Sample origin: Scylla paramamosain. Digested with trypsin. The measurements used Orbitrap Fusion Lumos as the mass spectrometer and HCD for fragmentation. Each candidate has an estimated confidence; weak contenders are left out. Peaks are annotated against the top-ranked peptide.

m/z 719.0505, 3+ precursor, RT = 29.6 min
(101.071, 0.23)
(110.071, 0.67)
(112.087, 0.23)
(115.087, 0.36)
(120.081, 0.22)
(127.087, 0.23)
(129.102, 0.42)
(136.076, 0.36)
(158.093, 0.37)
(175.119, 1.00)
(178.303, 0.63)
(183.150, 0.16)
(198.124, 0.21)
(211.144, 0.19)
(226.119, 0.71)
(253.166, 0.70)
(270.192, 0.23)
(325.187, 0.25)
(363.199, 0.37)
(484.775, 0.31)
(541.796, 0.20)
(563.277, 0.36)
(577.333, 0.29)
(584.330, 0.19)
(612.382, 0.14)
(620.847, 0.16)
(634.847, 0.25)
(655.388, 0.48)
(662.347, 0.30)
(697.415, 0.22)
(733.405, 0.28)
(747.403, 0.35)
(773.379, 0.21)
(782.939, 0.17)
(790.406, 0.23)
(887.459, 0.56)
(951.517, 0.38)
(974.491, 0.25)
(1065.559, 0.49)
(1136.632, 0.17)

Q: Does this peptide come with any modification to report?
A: None to report.

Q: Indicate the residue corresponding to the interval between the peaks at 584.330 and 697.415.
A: Difference 113.085, in line with leucine or isoleucine (L/I) (residue mass 113.084).

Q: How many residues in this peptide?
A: A total of 18 residues.

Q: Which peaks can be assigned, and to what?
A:
- immonium Q, 101.071
- immonium R-NH3, 112.087
- b2-NH3 2+, 127.087
- y1-NH3, 158.093
- y1, 175.119
- int(PQ-CO), 198.124
- int(PQ), 226.119
- b2-NH3, 253.166
- b2, 270.192
- int(PQV), 325.187
- y3, 363.199
- b7 2+, 484.775
- b8 2+, 541.796
- y5, 563.277
- b4, 584.330
- b10 2+, 634.847
- y6, 662.347
- b5, 697.415
- b12 2+, 747.403
- y7-NH3, 773.379
- y7, 790.406
- y8, 887.459
- b7-NH3, 951.517
- y9, 974.491
- b8-NH3, 1065.559

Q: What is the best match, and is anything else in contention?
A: LRQWLRDNVSPQVAESTR
Posterior probability: 0.99
Could also be: nothing close

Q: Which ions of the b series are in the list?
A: b2, b4, b5, b7, b8, b10 and b12.